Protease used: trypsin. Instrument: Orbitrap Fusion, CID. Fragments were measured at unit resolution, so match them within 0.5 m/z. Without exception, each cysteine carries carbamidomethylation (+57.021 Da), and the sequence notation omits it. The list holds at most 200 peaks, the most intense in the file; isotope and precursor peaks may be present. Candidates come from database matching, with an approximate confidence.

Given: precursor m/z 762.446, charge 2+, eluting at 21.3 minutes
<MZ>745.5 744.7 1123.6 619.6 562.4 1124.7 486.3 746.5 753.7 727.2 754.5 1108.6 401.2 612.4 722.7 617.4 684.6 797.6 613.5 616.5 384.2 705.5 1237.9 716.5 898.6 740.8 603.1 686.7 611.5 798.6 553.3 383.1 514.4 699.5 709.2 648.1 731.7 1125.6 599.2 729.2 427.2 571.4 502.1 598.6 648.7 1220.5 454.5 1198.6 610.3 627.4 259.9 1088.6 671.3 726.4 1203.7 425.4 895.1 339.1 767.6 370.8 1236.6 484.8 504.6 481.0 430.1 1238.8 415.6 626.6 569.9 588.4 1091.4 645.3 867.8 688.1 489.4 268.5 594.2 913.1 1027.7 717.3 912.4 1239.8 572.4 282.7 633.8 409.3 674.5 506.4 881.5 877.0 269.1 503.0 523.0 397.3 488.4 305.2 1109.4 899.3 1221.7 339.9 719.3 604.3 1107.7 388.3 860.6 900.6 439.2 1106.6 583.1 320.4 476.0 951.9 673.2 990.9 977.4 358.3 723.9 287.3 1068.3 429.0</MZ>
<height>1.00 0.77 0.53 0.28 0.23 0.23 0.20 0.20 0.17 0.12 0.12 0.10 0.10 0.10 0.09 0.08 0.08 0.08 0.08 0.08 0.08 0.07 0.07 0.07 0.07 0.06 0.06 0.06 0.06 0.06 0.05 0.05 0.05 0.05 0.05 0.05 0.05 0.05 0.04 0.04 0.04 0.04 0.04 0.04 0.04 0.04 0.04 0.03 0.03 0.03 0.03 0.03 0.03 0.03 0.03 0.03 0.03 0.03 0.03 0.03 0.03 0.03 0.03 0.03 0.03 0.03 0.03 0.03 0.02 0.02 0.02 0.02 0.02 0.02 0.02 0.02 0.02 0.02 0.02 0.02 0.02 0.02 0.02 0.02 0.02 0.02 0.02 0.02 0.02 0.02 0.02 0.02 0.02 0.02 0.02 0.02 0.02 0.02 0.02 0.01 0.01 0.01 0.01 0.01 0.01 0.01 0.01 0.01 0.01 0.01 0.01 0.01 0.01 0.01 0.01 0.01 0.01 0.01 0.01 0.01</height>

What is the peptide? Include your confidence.
TGKNPQTGQPVKIR
Reliability: very strong
Alternatives: none

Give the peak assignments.
1123.6	y10+
619.6	y11++
562.4	y10++
1124.7	y10+ isotope
753.7	parent-H2O++
1108.6	b11+
401.2	b4+
612.4	y5+
797.6	y7+
384.2	b4-NH3+
898.6	y8+
1236.6	b12+

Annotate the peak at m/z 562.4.
You are looking at y10++ at m/z 562.4, which corresponds to the last 10 residues (PQTGQPVKIR), charge 2+.